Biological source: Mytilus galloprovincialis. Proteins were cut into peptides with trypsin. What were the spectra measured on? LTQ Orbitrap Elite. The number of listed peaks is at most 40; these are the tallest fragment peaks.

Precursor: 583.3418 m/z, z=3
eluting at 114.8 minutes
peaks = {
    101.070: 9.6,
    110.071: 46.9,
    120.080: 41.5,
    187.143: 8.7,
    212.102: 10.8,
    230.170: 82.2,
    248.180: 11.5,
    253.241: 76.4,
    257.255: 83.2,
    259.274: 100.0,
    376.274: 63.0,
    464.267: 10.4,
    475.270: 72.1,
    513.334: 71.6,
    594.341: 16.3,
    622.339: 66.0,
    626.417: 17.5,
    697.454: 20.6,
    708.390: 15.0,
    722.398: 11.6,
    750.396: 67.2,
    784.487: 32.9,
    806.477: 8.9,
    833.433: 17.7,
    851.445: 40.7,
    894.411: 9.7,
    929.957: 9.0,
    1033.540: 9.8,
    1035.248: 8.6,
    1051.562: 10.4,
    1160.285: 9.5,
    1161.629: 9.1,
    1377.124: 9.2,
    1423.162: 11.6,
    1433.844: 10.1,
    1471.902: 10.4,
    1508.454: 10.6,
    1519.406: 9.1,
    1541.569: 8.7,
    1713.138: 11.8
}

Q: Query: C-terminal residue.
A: The residue is lysine (K).

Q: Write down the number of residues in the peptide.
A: 12 amino acid residues.

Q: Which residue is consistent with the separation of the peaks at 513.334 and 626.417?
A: Measured gap 113.083 versus residue mass 113.084: a match to leucine or isoleucine (L/I).

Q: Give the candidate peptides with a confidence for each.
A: (+229.16)-SSAFQTISALHK(+229.16) [confident]

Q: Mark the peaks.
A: imm Q at 101.07; imm H at 110.07; imm F at 120.08; cleaved tag at 230.17; y1 at 376.27; b3 at 475.27; y2 at 513.33; a4 at 594.34; b4 at 622.34; y3 at 626.42; y4 at 697.45; a5 at 722.40; b5 at 750.40; y5 at 784.49; b6-18 at 833.43; b6 at 851.45; b8-18 at 1033.54; b8 at 1051.56

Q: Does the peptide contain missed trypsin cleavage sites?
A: No.

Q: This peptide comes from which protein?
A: Myosin heavy chain 6/7 (MGAL_10B051510, A0A8B6GIC2), residues 644 to 655 (not unique: other genes encoding it, 1).

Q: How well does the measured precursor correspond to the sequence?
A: The theoretical value, m/z 583.3417, yields a relative error of +0.1 ppm.

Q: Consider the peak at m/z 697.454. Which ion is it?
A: You are looking at y4 at m/z 697.454, which corresponds to the last 4 residues (ALHK), charge 1+.